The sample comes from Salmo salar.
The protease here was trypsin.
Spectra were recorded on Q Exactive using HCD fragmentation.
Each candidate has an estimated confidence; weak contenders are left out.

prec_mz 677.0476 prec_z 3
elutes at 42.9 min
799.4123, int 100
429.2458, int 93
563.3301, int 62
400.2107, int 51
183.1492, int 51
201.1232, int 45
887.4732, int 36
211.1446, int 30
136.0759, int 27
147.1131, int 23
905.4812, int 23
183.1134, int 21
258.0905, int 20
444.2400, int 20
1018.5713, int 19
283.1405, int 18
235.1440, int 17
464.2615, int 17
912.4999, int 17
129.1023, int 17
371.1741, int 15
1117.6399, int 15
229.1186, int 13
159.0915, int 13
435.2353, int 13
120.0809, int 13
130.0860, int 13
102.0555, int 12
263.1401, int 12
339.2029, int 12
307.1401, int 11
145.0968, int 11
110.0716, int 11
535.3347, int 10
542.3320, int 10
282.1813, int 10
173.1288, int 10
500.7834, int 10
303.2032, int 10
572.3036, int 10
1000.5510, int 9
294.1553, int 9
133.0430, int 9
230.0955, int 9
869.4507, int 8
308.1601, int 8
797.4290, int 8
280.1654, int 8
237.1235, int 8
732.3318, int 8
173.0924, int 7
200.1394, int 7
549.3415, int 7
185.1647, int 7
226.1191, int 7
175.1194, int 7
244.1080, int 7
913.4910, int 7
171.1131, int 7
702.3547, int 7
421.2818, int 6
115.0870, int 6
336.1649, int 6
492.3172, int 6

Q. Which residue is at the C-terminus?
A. K = lysine.

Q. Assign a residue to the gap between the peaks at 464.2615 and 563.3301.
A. Subtraction gives 99.0686, which matches the residue mass of valine (V) (99.0684).

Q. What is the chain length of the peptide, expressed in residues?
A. Number of residues: 20.

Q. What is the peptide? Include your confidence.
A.
  GVLHGVPGSTLVIPC[Carbamidomethyl]LPGQK (0.99)

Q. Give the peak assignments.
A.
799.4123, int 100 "y7"
429.2458, int 93 "y4"
563.3301, int 62 "b6"
400.2107, int 51 "y7++"
183.1492, int 51 "int. IP-CO"
201.1232, int 45 "?"
887.4732, int 36 "b10-H2O"
211.1446, int 30 "int. IP"
136.0759, int 27 "?"
147.1131, int 23 "y1"
905.4812, int 23 "b10"
183.1134, int 21 "?"
258.0905, int 20 "int. PC[Carbamidomethyl]"
444.2400, int 20 "b10-H2O++"
1018.5713, int 19 "b11"
283.1405, int 18 "int. PGQ"
235.1440, int 17 "?"
464.2615, int 17 "b5"
912.4999, int 17 "y8"
129.1023, int 17 "a2"
371.1741, int 15 "int. IPC[Carbamidomethyl]"
1117.6399, int 15 "b12"
229.1186, int 13 "?"
159.0915, int 13 "?"
435.2353, int 13 "?"
120.0809, int 13 "?"
130.0860, int 13 "y1-NH3"
102.0555, int 12 "?"
263.1401, int 12 "?"
339.2029, int 12 "?"
307.1401, int 11 "?"
145.0968, int 11 "?"
110.0716, int 11 "imm. H"
535.3347, int 10 "a6"
542.3320, int 10 "y5"
282.1813, int 10 "?"
173.1288, int 10 "?"
500.7834, int 10 "b11-H2O++"
303.2032, int 10 "?"
572.3036, int 10 "?"
1000.5510, int 9 "b11-H2O"
294.1553, int 9 "int. HGV"
133.0430, int 9 "imm. C(cam)"
230.0955, int 9 "int. PC[Carbamidomethyl]-CO"
869.4507, int 8 "?"
308.1601, int 8 "?"
797.4290, int 8 "?"
280.1654, int 8 "?"
237.1235, int 8 "?"
732.3318, int 8 "?"
173.0924, int 7 "?"
200.1394, int 7 "?"
549.3415, int 7 "?"
185.1647, int 7 "?"
226.1191, int 7 "?"
175.1194, int 7 "?"
244.1080, int 7 "?"
913.4910, int 7 "?"
171.1131, int 7 "?"
702.3547, int 7 "y6"
421.2818, int 6 "?"
115.0870, int 6 "?"
336.1649, int 6 "?"
492.3172, int 6 "?"

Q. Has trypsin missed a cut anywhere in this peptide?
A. Missed sites: 0.